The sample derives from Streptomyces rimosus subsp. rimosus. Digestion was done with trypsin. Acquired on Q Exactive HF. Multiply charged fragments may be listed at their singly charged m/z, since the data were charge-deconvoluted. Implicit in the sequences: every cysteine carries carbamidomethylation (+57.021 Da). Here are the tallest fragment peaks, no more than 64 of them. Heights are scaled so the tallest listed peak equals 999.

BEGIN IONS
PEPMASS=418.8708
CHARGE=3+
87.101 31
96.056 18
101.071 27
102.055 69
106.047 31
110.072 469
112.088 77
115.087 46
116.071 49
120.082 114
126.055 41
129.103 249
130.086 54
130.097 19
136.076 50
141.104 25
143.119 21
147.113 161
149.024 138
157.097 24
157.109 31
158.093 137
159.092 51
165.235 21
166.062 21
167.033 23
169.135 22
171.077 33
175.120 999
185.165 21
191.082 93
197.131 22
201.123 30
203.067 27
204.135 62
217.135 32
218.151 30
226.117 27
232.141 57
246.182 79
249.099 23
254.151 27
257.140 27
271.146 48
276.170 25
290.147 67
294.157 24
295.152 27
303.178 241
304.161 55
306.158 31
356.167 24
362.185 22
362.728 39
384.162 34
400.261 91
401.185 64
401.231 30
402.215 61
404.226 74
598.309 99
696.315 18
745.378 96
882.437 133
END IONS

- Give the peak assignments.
  175.12 y1 +R; 276.17 y2 +T; 404.23 y3 +Q; 271.15 y4²⁺ +H; 598.31 y5 +G; 745.38 y6 +F; 882.44 y7 +H; 157.11 y1-H2O; 158.09 y1-NH3; 696.32 b7-H2O; 102.06 a1; 129.10 internal-GV-CO; 157.10 internal-GV; 294.16 internal-GVH; 101.07 imm Q; 110.07 imm H; 112.09 imm R-NH3; 120.08 imm F

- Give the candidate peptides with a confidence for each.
  ESGVHFGHQTR
Match probability: 0.99